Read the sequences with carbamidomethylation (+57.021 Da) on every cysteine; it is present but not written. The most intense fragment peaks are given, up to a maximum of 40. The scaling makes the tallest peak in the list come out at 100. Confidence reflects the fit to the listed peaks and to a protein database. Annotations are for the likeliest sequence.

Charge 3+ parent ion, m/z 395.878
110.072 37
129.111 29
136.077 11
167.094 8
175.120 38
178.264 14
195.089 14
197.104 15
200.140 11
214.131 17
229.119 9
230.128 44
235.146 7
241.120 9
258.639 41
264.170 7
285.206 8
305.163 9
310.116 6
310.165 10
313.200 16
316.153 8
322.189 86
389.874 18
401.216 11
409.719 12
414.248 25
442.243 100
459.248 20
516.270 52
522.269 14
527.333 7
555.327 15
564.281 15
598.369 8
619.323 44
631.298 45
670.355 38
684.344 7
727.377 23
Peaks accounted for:
- 110.072: imm H
- 167.094: GH-28 internal
- 175.120: y(1)
- 195.089: GH internal
- 197.104: b(2)-17
- 214.131: b(2)
- 229.119: VE internal
- 230.128: y(3)^2
- 258.639: y(4)^2
- 285.206: a(3)
- 305.163: y(2)-17
- 310.116: DGH internal
- 313.200: b(3)
- 316.153: y(5)^2
- 322.189: y(2)
- 389.874: precursor-18^3
- 414.248: a(4)
- 442.243: b(4)
- 459.248: y(3)
- 516.270: y(4)
- 527.333: a(5)
- 555.327: b(5)
- 631.298: y(5)
- 670.355: b(6)
- 727.377: b(7)
Matches:
1) GRVEIDGHFR | secure
Modifications: none; Calculated monoisotopic mass: 1184.6051 Da; Share of listed intensity explained: 77%; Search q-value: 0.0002; Taxon: Rhizobium etli; Precursor neutral mass: 1184.612 Da; Order taken from the database: G1-R2

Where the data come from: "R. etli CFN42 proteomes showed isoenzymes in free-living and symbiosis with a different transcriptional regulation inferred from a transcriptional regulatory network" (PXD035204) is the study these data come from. Sample origin: Rhizobium etli CFN 42. Sample conditions: strain: CFN42; material: bacteroids from root nodules; setting: symbiosis with Phaseolus vulgaris; time: 18 days post-inoculation. Cleavage enzyme: trypsin. Instrument: LTQ (fragmentation by HCD).